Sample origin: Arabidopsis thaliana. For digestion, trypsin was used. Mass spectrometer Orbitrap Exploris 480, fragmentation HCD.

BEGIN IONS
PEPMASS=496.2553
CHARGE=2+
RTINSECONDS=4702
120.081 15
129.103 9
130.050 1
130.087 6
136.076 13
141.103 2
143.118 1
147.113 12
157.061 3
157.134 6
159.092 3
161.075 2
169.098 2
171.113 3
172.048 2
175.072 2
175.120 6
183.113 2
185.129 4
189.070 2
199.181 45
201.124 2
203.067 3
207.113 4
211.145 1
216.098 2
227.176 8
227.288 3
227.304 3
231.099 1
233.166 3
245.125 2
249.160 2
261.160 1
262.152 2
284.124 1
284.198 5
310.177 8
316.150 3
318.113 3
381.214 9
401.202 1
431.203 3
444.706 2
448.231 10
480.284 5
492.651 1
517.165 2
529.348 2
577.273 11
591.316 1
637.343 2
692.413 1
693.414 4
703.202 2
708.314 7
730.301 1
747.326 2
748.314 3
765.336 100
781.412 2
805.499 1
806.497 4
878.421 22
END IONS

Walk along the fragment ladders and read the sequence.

Charge 2+ and m/z 496.2553 put the neutral mass of the precursor at 990.496 Da.

y ions: C-terminus first, starting mass water plus a proton (19.018):
y1 175.120: +156.102 = R
y2 262.152: +87.032 = S
y3 448.231: +186.079 = W
y4 577.273: +129.042 = E
y5 708.314: +131.041 = M
y6 765.336: +57.022 = G
y7 878.421: +113.085 = L/I
Going from the last y ion to the whole peptide (MH+): 113.08 = L/I

b ions read from the N-terminal end; the starting point is a proton (1.007):
b2 227.176: +226.169 = a mass that would fit L/I + L/I
b3 284.198: +57.022 = G

So the match is LLGMEWSR, and its mass works out to 990.496 Da. Caveat: nothing in these steps tells L from I.

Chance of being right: 99%
Peak annotations: 175.12 is y1; 262.15 is y2; 448.23 is y3; 577.27 is y4; 708.31 is y5; 765.34 is y6; 878.42 is y7; 227.18 is b2; 284.20 is b3; 245.13 is y2-NH3; 431.20 is y3-NH3; 747.33 is y6-H2O; 748.31 is y6-NH3; 199.18 is a2; 143.12 is internal LG-CO; 161.08 is internal GM-CO; 171.11 is internal LG; 189.07 is internal GM; 318.11 is internal GME; 159.09 is immonium W